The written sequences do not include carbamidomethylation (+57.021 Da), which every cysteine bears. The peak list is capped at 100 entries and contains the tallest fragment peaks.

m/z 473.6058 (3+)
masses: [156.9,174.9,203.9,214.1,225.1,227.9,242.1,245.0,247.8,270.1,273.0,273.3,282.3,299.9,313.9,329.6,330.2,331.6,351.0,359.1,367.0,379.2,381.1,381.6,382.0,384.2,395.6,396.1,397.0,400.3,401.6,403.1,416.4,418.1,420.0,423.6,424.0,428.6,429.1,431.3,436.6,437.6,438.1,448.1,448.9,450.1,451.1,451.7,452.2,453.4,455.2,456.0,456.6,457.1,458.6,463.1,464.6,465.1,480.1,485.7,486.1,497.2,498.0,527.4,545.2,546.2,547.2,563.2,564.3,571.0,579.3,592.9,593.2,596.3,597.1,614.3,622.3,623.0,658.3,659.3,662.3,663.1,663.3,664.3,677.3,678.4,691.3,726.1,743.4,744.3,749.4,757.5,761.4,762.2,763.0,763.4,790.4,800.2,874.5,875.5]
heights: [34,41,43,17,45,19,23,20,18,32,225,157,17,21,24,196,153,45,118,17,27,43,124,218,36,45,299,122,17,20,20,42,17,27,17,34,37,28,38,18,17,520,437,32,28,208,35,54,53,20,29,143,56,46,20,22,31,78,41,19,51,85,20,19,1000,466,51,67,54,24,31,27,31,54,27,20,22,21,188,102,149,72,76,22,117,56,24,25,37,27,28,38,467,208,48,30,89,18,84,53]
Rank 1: KGTFEVVLPPFGK
Estimated confidence: firm
Mods: none
Elemental formula: C69H107N15O17
Calculated mass: 1417.7969 Da
Explained intensity: 48%
Bond coverage: 5 of 12
Neutral mass: 1417.796 Da
Peak annotations: 270.1 -> b3-NH3, 273.0 -> y5++ or b5-H2O++, 329.6 -> y6++, 379.2 -> y7++, 381.6 -> b7++, 437.6 -> b8++, 448.1 -> y4, 545.2 -> y5, 546.2 -> y5 13C, 563.2 -> b5, 658.3 -> y6, 659.3 -> y6 13C, 662.3 -> b6, 761.4 -> b7, 762.2 -> b7 13C, 874.5 -> b8, 875.5 -> b8 13C

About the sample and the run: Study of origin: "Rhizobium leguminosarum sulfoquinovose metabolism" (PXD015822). The analysed material came from Rhizobium cf. leguminosarum. The sample: material: whole cell lysate; treatment: sulfoquinovose. The enzyme used for digestion was trypsin. Fragmentation was carried out by CID, with LTQ Orbitrap Elite as the instrument. Fragments were measured at unit resolution, so match them within 0.5 m/z.